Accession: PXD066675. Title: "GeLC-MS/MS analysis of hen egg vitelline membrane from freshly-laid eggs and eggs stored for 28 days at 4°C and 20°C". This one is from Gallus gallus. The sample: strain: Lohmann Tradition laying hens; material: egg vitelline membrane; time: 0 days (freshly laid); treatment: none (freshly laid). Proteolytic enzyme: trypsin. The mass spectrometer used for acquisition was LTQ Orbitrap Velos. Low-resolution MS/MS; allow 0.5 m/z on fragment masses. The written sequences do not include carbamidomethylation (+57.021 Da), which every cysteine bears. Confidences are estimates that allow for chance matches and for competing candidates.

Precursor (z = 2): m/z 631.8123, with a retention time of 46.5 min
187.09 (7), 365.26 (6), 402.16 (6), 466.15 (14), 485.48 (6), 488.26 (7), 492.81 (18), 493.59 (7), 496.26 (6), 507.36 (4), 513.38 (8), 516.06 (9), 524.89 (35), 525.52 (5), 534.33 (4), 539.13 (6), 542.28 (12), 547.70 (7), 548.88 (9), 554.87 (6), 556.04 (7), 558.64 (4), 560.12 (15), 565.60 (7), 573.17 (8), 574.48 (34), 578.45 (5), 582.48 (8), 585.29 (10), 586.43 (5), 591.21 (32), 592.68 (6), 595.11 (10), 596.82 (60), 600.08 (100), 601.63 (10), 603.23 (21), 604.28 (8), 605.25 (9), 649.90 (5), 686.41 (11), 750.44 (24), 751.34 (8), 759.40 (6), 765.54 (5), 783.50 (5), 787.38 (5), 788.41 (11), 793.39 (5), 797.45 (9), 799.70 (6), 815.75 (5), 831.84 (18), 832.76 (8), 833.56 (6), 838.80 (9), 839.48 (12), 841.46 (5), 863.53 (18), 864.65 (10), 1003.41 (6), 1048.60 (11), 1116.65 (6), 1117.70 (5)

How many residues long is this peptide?
The peptide has 11 residues.

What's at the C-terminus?
K (lysine).

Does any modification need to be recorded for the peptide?
Affirmative: oxidation on M10.

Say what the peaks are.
[(365.26, "y3+ +AM[Oxidation]K"), (466.15, "y4+ +T"), (603.23, "y5+ +H"), (750.44, "y6+ +F"), (863.53, "y7+ +L"), (1048.60, "y9+ +GQ"), (524.89, "y9++"), (574.48, "y10++ +V"), (513.38, "b5+"), (797.45, "b7+ +FH"), (1116.65, "b10+ +TAM[Oxidation]"), (585.29, "y5-H2O+"), (516.06, "y9-H2O++"), (496.26, "b5-NH3+"), (187.09, "a2+"), (604.28, "y5+ isotope"), (751.34, "y6+ isotope"), (864.65, "y7+ isotope"), (1117.70, "b10+ isotope")]

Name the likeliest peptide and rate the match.
1. DVGQLFHTAM[Oxidation]K | confident, 99%

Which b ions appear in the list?
b5, b7 and b10.